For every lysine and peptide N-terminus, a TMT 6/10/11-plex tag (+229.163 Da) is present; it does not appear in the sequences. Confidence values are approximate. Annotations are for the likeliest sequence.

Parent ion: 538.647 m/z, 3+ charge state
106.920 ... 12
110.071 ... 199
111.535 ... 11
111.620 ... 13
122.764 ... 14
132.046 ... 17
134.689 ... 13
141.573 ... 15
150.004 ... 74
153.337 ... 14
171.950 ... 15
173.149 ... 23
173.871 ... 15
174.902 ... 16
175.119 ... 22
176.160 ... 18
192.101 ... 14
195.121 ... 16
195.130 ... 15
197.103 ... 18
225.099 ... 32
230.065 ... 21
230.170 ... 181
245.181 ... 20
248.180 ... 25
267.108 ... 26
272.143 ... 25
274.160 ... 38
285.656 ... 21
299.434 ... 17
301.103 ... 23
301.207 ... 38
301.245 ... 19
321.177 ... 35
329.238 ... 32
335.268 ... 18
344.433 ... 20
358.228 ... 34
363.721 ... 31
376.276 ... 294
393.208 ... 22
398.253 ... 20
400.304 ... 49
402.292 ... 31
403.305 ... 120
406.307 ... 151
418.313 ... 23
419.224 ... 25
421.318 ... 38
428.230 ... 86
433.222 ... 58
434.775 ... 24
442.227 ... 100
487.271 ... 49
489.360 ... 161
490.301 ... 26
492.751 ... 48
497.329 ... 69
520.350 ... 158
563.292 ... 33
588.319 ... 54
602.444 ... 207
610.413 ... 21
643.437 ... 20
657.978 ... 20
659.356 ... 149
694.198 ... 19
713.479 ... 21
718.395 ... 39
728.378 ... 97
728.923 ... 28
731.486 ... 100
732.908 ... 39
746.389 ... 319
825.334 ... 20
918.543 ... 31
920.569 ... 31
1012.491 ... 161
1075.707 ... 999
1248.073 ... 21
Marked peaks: 376.28 y1 | 489.36 y2 | 245.18 y2++ | 602.44 y3 | 731.49 y4 | 434.78 y5++ | 358.23 b1 | 487.27 b2 | 588.32 b3 | 659.36 b4 | 746.39 b5 | 442.23 b6++ | 1012.49 b7 | 563.29 b8++ | 713.48 y4-H2O | 728.38 b5-H2O | 433.22 b6-H2O++ | 718.40 a5 | 197.10 internal SH-CO | 225.10 internal SH | 267.11 internal HE | 110.07 imm H | 230.17 tag ion
Best match: QETASHELLK, firm, 99%
PTMs: only the fixed ones | From protein: Nuclear mitotic apparatus protein 1 (NUMA1, A0A8I3N6X9) | Species: Canis lupus | Observed mass: 1612.919 Da | Order not shown by the fragments: none

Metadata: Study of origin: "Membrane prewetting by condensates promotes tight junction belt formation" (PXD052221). The analysed material came from Canis lupus familiaris. The sample: strain: MDCK-II. Digestion enzyme: trypsin. The spectra were recorded on Orbitrap Fusion Lumos.